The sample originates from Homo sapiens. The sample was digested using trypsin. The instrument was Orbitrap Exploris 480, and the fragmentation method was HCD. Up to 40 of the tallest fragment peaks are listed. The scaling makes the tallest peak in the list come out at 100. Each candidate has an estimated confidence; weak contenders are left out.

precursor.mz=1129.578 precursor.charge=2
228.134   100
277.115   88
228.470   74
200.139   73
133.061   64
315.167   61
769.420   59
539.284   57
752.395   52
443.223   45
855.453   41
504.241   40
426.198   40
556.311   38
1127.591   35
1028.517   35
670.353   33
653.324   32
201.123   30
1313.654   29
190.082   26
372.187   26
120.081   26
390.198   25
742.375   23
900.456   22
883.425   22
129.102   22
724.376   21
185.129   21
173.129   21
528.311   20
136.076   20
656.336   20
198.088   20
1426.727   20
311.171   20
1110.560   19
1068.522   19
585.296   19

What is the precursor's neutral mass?
In daltons, 2257.141, from (m/z − 1.00728) × 2.

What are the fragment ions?
133.061 -> y1, 190.082 -> y2, 277.115 -> y3, 390.198 -> y4, 504.241 -> y5, 185.129 -> b2, 443.223 -> b5, 556.311 -> b6, 670.353 -> b7, 769.420 -> b8, 900.456 -> b9, 1028.517 -> b10, 1127.591 -> b11, 1313.654 -> b13, 1426.727 -> b14, 372.187 -> y4-H2O, 426.198 -> b5-NH3, 539.284 -> b6-NH3, 653.324 -> b7-NH3, 752.395 -> b8-NH3, 883.425 -> b9-NH3, 1110.560 -> b11-NH3, 528.311 -> a6, 173.129 -> internal-SI-CO, 200.139 -> internal-IN-CO, 201.123 -> internal-SI, 228.134 -> internal-IN, 315.167 -> internal-SIN

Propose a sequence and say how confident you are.
LANSGINVMQVADLQSINISGN (0.99)

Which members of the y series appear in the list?
y1, y2, y3, y4 and y5.

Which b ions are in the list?
b2, b5, b6, b7, b8, b9, b10, b11, b13 and b14.

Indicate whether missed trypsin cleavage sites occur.
None were missed.